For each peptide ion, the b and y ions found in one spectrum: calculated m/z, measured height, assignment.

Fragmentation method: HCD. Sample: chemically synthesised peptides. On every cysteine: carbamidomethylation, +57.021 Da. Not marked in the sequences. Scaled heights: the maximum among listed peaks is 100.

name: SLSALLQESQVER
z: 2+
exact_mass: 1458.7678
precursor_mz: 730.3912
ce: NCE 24
#peak_mz	I	Ion
175.119	13	y1
201.123	17	b2
288.155	6	b3
304.162	12	y2
359.193	22	b4
403.230	16	y3
472.277	38	b5
531.289	10	y4
551.299	5	y9++
585.361	19	b6
618.321	34	y5
630.333	16	y11++
713.419	4	b7
747.363	49	y6
842.462	6	b8
875.422	87	y7
988.506	100	y8
1101.590	27	y9
1172.627	14	y10
1259.659	14	y11

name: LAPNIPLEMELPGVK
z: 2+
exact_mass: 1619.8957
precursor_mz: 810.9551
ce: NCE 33
#peak_mz	I	Ion
147.113	2	y1
185.128	2	b2
246.181	1	y2
282.181	1	b3
303.203	1	y3
396.224	9	b4
400.255	40	y4
509.308	6	b5
513.340	9	y5
556.805	9	y10++
606.361	1	b6
613.347	4	y11++
642.382	4	y6
718.895	6	y13++
754.413	1	y14++
773.423	7	y7
902.465	7	y8
1015.549	6	y9
1108.571	1	b10
1112.602	100	y10
1225.686	6	y11
1339.729	3	y12
1436.782	2	y13

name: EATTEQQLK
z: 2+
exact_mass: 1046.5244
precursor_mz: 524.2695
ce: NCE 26
#peak_mz	I	Ion
147.113	58	y1
201.087	32	b2
260.197	43	y2
302.135	4	b3
373.706	23	y6++
388.255	19	y3
424.230	39	y7++
516.314	63	y4
645.357	95	y5
746.404	83	y6
788.342	4	b7
847.452	100	y7
901.426	6	b8
918.489	5	y8

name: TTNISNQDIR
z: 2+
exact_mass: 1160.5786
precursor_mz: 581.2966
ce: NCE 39
#peak_mz	I	Ion
175.119	25	y1
203.103	22	b2
288.203	96	y2
317.146	13	b3
323.169	1	y5++
403.230	6	y3
430.230	2	b4
517.262	1	b5
531.289	5	y4
645.331	19	y5
732.363	100	y6
845.448	26	y7
959.490	39	y8
1060.538	1	y9

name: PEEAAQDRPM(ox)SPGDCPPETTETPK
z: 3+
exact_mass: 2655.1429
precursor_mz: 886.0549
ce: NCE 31
#peak_mz	I	Ion
147.113	24	y1
227.103	100	b2
244.166	88	y2
345.213	34	y3
356.145	72	b3
427.182	48	b4
449.207	13	b8++
498.219	17	b5
500.253	61	y9++
614.767	15	b11++
714.819	16	y13++
749.317	36	b14++
758.335	18	y14++
805.394	17	y7
829.333	19	b15++
880.379	67	y16++
897.406	19	b8
902.447	36	y8
958.430	29	y17++
999.499	84	y9
1079.973	29	y19++
1115.491	40	y20++
1151.010	25	y21++
1159.530	30	y10
1215.531	49	y22++
1280.052	35	y23++

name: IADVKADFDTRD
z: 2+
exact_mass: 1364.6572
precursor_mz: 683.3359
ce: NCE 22
#peak_mz	I	Ion
134.045	6	y1
300.155	28	b3
391.194	100	y3
399.224	19	b4
484.228	17	y8++
527.319	10	b5
533.762	50	y9++
591.275	26	y10++
616.817	26	b11++
626.794	21	y11++
713.383	11	b7
768.316	20	y6
839.353	43	y7
967.448	22	y8
975.478	73	b9

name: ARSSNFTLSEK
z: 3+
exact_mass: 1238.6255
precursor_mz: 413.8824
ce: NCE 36
#peak_mz	I	Ion
147.113	49	y1
158.092	2	b3++
228.146	11	b2
238.639	5	y4++
276.155	18	y2
315.178	2	b3
332.164	2	b6++
363.187	71	y3
402.210	19	b4
476.271	40	y4
516.253	100	b5
577.319	27	y5
663.321	17	b6
724.388	1	y6

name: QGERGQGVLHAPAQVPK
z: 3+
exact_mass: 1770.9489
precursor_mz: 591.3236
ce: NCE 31
#peak_mz	I	Ion
147.113	19	y1
172.121	2	y3++
244.166	100	y2
320.195	3	y6++
343.234	4	y3
357.170	4	b7++
406.704	9	b8++
424.243	24	y8++
463.246	3	b9++
480.785	3	y9++
531.776	70	b10++
567.294	50	b11++
639.382	72	y6
651.339	26	b13++
710.420	38	y7
713.333	14	b7
715.368	88	b14++
764.903	58	b15++
812.401	33	b8
847.478	34	y8
925.485	71	b9
1062.544	9	b10
1133.581	16	b11

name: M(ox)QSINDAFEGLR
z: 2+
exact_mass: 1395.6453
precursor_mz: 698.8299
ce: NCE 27
#peak_mz	I	Ion
175.119	12	y1
276.101	60	b2
288.203	2	y2
345.224	24	y3
363.133	22	b3
461.225	1	y8++
474.267	19	y4
476.217	4	b4
517.767	1	y9++
590.260	3	b5
621.336	26	y5
625.312	2	y11++
692.373	29	y6
705.287	4	b6
776.324	1	b7
807.400	26	y7
921.442	88	y8
923.393	1	b8
1034.526	42	y9
1052.435	1	b9
1121.559	100	y10
1249.617	6	y11

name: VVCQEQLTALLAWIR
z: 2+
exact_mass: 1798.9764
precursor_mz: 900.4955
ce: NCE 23
#peak_mz	I	Ion
359.175	8	b3
474.282	9	y3
545.319	62	y4
658.404	16	y5
771.488	8	y6
801.427	11	y13++
842.525	30	y7
943.572	31	y8
1056.656	27	y9
1142.587	100	b10
1255.672	74	b11
1313.758	29	y11

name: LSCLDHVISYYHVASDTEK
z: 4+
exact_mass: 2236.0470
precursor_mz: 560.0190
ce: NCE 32
#peak_mz	I	Ion
147.113	28	y1
201.123	54	b2
276.155	7	y2
361.154	3	b3
363.666	4	b6++
377.203	21	y3
443.717	28	y8++
492.230	3	y4
525.249	9	y9++
550.270	6	y14+++
579.262	13	y5
588.613	6	y15+++
606.780	6	y10++
626.307	12	y16+++
650.296	83	y11++
650.299	83	y6
679.651	46	y17+++
706.838	22	y12++
708.662	100	y18+++
726.324	6	b6
744.851	3	b12++
749.368	49	y7
756.372	11	y13++
824.902	9	y14++
825.392	20	b7
882.415	12	y15++
886.427	20	y8
938.957	7	y16++
1049.490	7	y9
1212.553	3	y10
1299.585	6	y11
1412.669	3	y12